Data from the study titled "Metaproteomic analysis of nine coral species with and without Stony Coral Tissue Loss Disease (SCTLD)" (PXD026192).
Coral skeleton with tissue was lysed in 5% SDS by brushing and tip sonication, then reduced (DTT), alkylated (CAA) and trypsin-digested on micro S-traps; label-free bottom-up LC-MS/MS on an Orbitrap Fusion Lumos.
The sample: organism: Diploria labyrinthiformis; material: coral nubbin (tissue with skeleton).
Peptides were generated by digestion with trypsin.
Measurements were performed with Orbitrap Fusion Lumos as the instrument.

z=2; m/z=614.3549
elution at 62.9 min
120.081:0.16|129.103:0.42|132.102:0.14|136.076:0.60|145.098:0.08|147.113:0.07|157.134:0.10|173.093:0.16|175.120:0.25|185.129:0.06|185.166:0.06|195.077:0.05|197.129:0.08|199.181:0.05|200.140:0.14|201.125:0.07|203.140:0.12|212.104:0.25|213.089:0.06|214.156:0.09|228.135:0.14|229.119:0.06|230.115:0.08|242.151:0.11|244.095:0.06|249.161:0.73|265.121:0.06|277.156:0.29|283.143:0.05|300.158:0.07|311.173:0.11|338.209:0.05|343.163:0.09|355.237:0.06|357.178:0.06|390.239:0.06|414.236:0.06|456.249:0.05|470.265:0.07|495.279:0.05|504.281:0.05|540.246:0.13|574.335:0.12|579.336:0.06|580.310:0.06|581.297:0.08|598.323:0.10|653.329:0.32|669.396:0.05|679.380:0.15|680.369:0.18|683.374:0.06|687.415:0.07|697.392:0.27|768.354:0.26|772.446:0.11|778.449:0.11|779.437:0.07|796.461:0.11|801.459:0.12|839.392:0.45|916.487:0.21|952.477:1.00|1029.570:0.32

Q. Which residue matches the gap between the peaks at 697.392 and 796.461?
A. The residue matching the gap of 99.069 is valine (V), residue mass 99.068.

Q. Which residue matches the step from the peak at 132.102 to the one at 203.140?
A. The observed gap, 71.038, agrees with the residue mass of alanine (A), 71.037.

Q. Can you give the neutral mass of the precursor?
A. By the relation M = (m/z − 1.00728) × 2, M is 1226.695 Da.

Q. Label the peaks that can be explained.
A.
y1 +L	132.10
y2 +A	203.14
b2 +QL	242.15
b3 +I	355.24
b4 +D	470.27
b5 +Q	598.32
b6 +V	697.39
b7 +V	796.46
y2-H2O	185.13
y4-H2O	414.24
b3-NH3	338.21
b5-H2O	580.31
b5-NH3	581.30
b6-H2O	679.38
b6-NH3	680.37
b7-H2O	778.45
b7-NH3	779.44
a2	214.16
a6	669.40

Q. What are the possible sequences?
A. QLIDQVVQTAL
Match confidence: secure

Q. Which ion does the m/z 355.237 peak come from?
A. Ion: b3. m/z: 355.237. Corresponds to the first 3 residues (QLI), charge 1+.

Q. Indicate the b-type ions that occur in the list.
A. b2, b3, b4, b5, b6 and b7.

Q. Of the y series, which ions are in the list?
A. y1 and y2.